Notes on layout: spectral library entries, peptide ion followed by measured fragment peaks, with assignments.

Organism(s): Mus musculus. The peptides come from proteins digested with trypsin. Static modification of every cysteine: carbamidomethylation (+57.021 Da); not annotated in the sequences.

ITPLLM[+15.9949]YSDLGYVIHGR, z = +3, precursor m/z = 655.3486
101.071 <67>
110.072 <144> <immonium H>
120.081 <390>
129.102 <204>
130.086 <48>
136.076 <1000> <immonium Y>
142.123 <242>
143.118 <48> <int. LG-CO>
147.113 <75>
152.107 <48>
159.091 <68>
169.133 <56>
171.113 <92> <int. LG>
175.119 <238> <y1+>
180.102 <111>
183.113 <105>
183.149 <521> <int. PL-CO>
185.103 <75> <y3++>
185.128 <51>
187.144 <520> <a2+>
193.097 <58>
197.128 <81> <b2-H2O+>
199.180 <50>
200.139 <67>
201.123 <137> <int. DL-CO>
211.144 <413> <int. PL>
215.139 <299> <b2+>
228.134 <454>
229.117 <57> <int. DL>
232.140 <253> <y2+>
241.645 <93> <y4++>
242.149 <128>
254.149 <53>
256.165 <57>
261.126 <127> <int. LM[+15.9949]>
271.176 <66>
276.168 <109>
288.202 <46>
291.180 <116> <y5++>
294.181 <48> <b3-H2O+>
299.171 <167>
299.208 <110>
324.228 <154> <int. PLL>
327.203 <124>
352.173 <58> <y3-NH3+>
353.217 <59>
369.199 <605> <y3+>
370.248 <47>
372.710 <99> <y6++>
398.239 <121>
401.222 <75> <y7++>
402.246 <72>
454.277 <50>
457.762 <56> <y8++>
469.275 <106>
471.263 <149> <int. PLLM[+15.9949]>
482.283 <744> <y4+>
501.315 <85>
518.757 <48>
551.330 <218>
581.351 <566> <y5+>
583.972 <125> <y15+++>
584.301 <211> <y15+++ isotope>
615.358 <363>
634.324 <84> <int. PLLM[+15.9949]Y>
640.323 <99> <y11++>
682.345 <55>
713.836 <124> <y12++>
714.348 <57>
728.441 <480>
738.382 <116> <y13-CH4SO++>
744.413 <189> <y6+>
770.383 <139> <y13++>
772.382 <58>
801.434 <596> <y7+>
818.368 <48>
831.455 <47>
836.387 <265>
841.524 <407>
843.446 <60>
843.953 <76>
875.450 <180> <y15++>
901.490 <112>
912.563 <546>
914.520 <185> <y8+>
918.483 <76>
949.466 <51>
983.599 <628>
988.484 <49>
1006.486 <161>
1012.529 <54> <y9-NH3+>
1029.542 <157> <y9+>
1082.687 <119>
1083.668 <53>
1116.575 <263> <y10+>
1169.548 <64>
1279.643 <236> <y11+>
1362.666 <81>
1363.692 <50>
1426.668 <74> <y12+>
Reliability: almost certain

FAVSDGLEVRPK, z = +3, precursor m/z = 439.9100
101.071 <47>
102.055 <84> <immonium E>
110.071 <87>
115.050 <62>
120.081 <1000> <immonium F>
129.066 <147>
129.102 <256> <y1-H2O+>
130.065 <44>
130.086 <78> <y1-NH3+>
136.076 <147>
143.118 <168>
147.113 <172> <y1+>
155.081 <25>
157.061 <95>
157.133 <85>
159.092 <77>
159.113 <157>
166.061 <47>
167.045 <28>
171.113 <80>
173.128 <41>
174.088 <37>
175.071 <24>
175.119 <131>
183.113 <29>
185.056 <72>
185.128 <45>
185.165 <34>
187.108 <77>
191.118 <260> <a2+>
199.180 <25>
201.087 <29>
201.123 <53>
202.082 <108>
203.066 <38>
207.113 <36>
219.113 <200> <b2+>
220.110 <39>
223.627 <41>
226.155 <23> <y2-H2O+>
237.135 <125>
244.074 <25>
244.165 <48> <y2+>
258.107 <27>
260.088 <60> <int. SDG>
260.196 <87>
271.104 <48>
272.161 <44>
275.207 <68>
301.150 <25>
327.166 <25>
332.194 <25>
339.168 <41>
345.177 <33>
347.685 <26>
350.218 <26>
357.177 <82>
385.217 <33> <int. EVR>
387.727 <30>
390.246 <69>
391.235 <29> <y7-NH3++>
399.745 <65> <y7++>
400.269 <54> <y3+>
407.266 <61>
416.261 <27>
419.228 <32>
422.730 <29>
429.232 <27>
442.278 <31>
447.253 <67>
457.259 <65> <y8++>
478.303 <202>
491.768 <22> <y9-H2O++>
499.335 <153> <y4+>
500.773 <122> <y9++>
514.270 <44>
529.346 <94>
538.289 <28>
550.308 <50> <y10++>
560.345 <52>
566.784 <27>
567.295 <34>
585.826 <28> <y11++>
591.385 <43>
605.339 <27>
610.365 <36> <y5-H2O+>
628.376 <233> <y5+>
642.429 <126>
646.338 <33>
667.341 <33>
678.418 <169>
741.466 <49> <y6+>
746.416 <47>
750.435 <27>
775.432 <31>
798.484 <116> <y7+>
875.467 <32>
913.510 <117> <y8+>
982.535 <22> <y9-H2O+>
1000.540 <169> <y9+>
Reliability: almost certain

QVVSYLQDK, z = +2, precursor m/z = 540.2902
101.071 <148> <a1+>
102.055 <200>
110.072 <215>
120.081 <534>
129.066 <54>
129.102 <1000> <y1-H2O+>
130.086 <216> <y1-NH3+>
136.075 <341> <immonium Y>
138.091 <59>
143.118 <248>
147.113 <345> <y1+>
155.117 <108>
158.091 <59>
159.112 <44>
171.112 <96>
173.128 <129>
175.119 <225>
182.128 <408>
183.113 <378>
186.087 <66>
187.107 <54>
187.144 <249>
189.086 <62>
199.071 <59>
200.139 <362> <a2+>
201.123 <84>
203.121 <110>
207.112 <65>
210.122 <183> <b2-H2O+>
211.107 <57> <b2-NH3+>
212.102 <123>
213.418 <45>
215.139 <101>
216.097 <44>
218.696 <42>
223.107 <80>
228.134 <164> <b2+>
228.170 <45>
230.150 <59>
231.116 <90>
234.122 <61>
235.116 <46>
242.149 <52>
244.130 <50> <y2-H2O+>
251.102 <82>
258.144 <77>
260.196 <88>
262.140 <125> <y2+>
270.180 <68>
273.120 <46>
273.636 <96>
275.124 <52>
278.154 <52>
295.176 <44>
302.167 <59>
309.189 <52> <b3-H2O+>
310.176 <61> <b3-NH3+>
323.171 <92>
332.161 <67> <int. VSY-H2O>
333.155 <51>
340.198 <66>
350.169 <54> <int. VSY>
352.156 <48>
357.176 <65> <int. LQD>
372.188 <129> <y3-H2O+>
373.171 <158> <y3-NH3+>
390.197 <133> <y3+>
407.261 <50>
432.205 <44>
433.182 <121>
461.175 <124>
487.267 <58>
489.245 <111>
496.280 <64>
503.280 <217> <y4+>
509.283 <123>
521.307 <112>
531.286 <348> <precursor-H2O++>
559.288 <53> <b5-H2O+>
560.314 <61>
574.258 <138>
592.344 <107>
603.288 <74>
620.308 <52>
623.304 <70>
666.345 <248> <y5+>
672.368 <64> <b6-H2O+>
679.373 <93>
703.305 <107>
753.378 <559> <y6+>
818.330 <62>
845.442 <50>
852.444 <428> <y7+>
863.405 <78>
880.425 <57>
887.351 <74>
932.443 <55>
974.504 <61>
991.522 <222>
1090.449 <47>
Reliability: almost certain